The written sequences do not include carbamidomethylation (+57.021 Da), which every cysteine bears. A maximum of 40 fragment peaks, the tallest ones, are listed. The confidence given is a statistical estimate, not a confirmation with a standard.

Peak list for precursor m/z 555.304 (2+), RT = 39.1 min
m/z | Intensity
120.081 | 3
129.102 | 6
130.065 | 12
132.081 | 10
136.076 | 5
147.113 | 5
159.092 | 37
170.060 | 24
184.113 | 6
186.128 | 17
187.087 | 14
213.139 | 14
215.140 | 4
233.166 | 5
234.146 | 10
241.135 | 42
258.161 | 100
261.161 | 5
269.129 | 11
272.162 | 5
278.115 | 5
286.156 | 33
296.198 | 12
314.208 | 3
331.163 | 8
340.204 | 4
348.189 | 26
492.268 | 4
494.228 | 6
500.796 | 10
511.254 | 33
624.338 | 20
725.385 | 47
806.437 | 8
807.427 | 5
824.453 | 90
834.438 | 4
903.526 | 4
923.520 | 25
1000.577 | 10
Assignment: WVVTLYNSK - 99%
Modifications: none; Calculated monoisotopic mass: 1108.5917 Da; Share of listed intensity explained: 71%; Residues the ladder does not order: none
What each peak is: 129.102 -> y1-18, 136.076 -> immonium Y, 147.113 -> y1, 159.092 -> immonium W, 215.140 -> internal TL, 234.146 -> y2, 258.161 -> a2, 278.115 -> internal YN, 286.156 -> b2, 296.198 -> internal VTL-18, 314.208 -> internal VTL, 331.163 -> y3-17, 348.189 -> y3, 494.228 -> y4-17, 511.254 -> y4, 624.338 -> y5, 725.385 -> y6, 806.437 -> y7-18, 807.427 -> y7-17, 824.453 -> y7, 923.520 -> y8

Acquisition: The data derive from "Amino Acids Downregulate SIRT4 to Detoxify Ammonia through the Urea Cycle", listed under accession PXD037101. The sample analysed here came from Mus musculus. Digestion enzyme: trypsin. Tandem mass spectra were obtained on Orbitrap Fusion Lumos by means of HCD fragmentation.